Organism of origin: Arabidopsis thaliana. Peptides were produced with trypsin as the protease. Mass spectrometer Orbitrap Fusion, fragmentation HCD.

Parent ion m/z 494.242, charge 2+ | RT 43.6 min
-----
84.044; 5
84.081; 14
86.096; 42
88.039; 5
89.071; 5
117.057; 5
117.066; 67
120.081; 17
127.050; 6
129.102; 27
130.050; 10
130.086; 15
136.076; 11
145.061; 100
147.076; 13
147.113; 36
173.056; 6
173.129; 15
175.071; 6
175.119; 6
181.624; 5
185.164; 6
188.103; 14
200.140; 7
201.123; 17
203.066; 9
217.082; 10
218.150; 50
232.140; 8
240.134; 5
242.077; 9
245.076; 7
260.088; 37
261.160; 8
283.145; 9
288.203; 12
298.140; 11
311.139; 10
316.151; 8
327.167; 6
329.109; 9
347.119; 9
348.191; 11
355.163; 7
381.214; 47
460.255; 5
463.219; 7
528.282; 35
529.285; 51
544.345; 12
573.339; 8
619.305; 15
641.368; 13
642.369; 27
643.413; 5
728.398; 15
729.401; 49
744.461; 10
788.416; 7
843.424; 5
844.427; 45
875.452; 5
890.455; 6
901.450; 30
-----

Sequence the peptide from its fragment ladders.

Precursor (2+) at m/z 494.242: neutral mass 986.469 Da.

Take water plus a proton (19.018) as the start and read the y series from the C-terminus:
y1 147.113: +128.095 = K
y2 218.150: +71.037 = A
y3 381.214: +163.064 = Y
y4 528.282: +147.068 = F
y5 641.368: +113.086 = L/I
y6 728.398: +87.030 = S
y7 843.424: +115.026 = D
Delta (MH+ - last y): 144.05 = a gap that fits G + S (order open)

Starting from a proton (1.007), the b series reads from the N-terminus:
b2 145.061: +144.054 = a gap that fits G + S (order open)
b3 260.088: +115.027 = D
b4 347.119: +87.031 = S

From these steps alone: <gap 144.054>DSLFYAK. Read L as L or I.

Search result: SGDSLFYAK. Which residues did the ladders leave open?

SG accounts for the 144.054 gap (calc. 144.053).
Whole peptide: calculated 986.471 Da, measured 986.469.

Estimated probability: 99%
Peak labels: {"Imm-K-NH3": 84.08, "Imm-L/I": 86.10, "Imm-D": 88.04, "a2": 117.07, "Imm-F": 120.08, "b2-H2O": 127.05, "y1-H2O": 129.10, "y1-NH3": 130.09, "Imm-Y": 136.08, "b2": 145.06, "y1": 147.11, "internal GD": 173.06, "internal DS-CO": 175.07, "y2-H2O": 200.14, "y2-NH3": 201.12, "internal DS": 203.07, "y2": 218.15, "b3-H2O": 242.08, "b3": 260.09, "internal LF": 261.16, "internal FY-CO": 283.15, "internal DSL-H2O": 298.14, "internal FY": 311.14, "internal DSL": 316.15, "b4-H2O": 329.11, "b4": 347.12, "internal SLF": 348.19, "y3": 381.21, "internal DSLF": 463.22, "y4": 528.28, "y5": 641.37, "y6": 728.40, "y7": 843.42}